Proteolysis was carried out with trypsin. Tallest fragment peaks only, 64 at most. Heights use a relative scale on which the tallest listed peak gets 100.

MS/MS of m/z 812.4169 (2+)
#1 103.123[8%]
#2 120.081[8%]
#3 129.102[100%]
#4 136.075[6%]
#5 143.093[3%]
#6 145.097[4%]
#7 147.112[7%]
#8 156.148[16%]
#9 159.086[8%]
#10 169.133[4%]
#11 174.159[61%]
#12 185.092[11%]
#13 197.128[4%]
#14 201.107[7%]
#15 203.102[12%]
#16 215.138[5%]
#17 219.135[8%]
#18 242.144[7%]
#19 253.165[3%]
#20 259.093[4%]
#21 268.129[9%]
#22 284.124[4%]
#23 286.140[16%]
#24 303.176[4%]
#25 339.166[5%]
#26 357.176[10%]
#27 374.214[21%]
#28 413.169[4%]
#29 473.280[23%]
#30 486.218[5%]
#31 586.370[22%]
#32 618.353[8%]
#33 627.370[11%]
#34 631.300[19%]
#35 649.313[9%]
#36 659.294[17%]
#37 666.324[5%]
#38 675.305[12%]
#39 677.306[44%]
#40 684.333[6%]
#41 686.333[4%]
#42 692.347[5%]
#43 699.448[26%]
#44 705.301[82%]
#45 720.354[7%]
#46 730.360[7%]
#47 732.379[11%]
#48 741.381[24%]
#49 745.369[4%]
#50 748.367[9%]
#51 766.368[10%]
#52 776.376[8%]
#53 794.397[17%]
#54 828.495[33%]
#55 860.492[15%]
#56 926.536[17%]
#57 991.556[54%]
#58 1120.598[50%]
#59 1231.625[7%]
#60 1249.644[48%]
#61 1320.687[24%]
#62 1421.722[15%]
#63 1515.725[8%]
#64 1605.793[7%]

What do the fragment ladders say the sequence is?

Precursor neutral mass is 1622.819 Da (m/z 812.4169, charge state 2+).

Here is the y series, read from the C-terminus and starting from water plus a proton (19.018):
y2 303.176: +284.158 = a gap that fits Q + R (order open)
y3 374.214: +71.038 = A
y4 473.280: +99.066 = V
y5 586.370: +113.090 = L/I
y6 699.448: +113.078 = L/I
y7 828.495: +129.047 = E
y8 991.556: +163.061 = Y
y9 1120.598: +129.042 = E
y10 1249.644: +129.046 = E
y11 1320.687: +71.043 = A
y12 1421.722: +101.035 = T
Remainder from the last y ion to MH+: 202.10 = maybe T + T

From these steps alone: (202.10 Da)TAEEYELLVA(284.158 Da). Mass does not tell L from I, so L stands for either.

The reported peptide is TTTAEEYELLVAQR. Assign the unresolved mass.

Gap 202.10 -> TT (202.095)
Gap 284.158 -> QR (284.160)
Its calculated mass is 1622.815 Da, and the precursor gives 1622.819.

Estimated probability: 0.99
Labelled peaks: y2 = 303.176; y3 = 374.214; y4 = 473.280; y5 = 586.370; y6 = 699.448; y7 = 828.495; y8 = 991.556; y9 = 1120.598; y10 = 1249.644; y11 = 1320.687; y12 = 1421.722; b2 = 203.102; y10-H2O = 1231.625; b2-H2O = 185.092; b3-H2O = 286.140; b4-H2O = 357.176; b5-H2O = 486.218; Y immonium = 136.075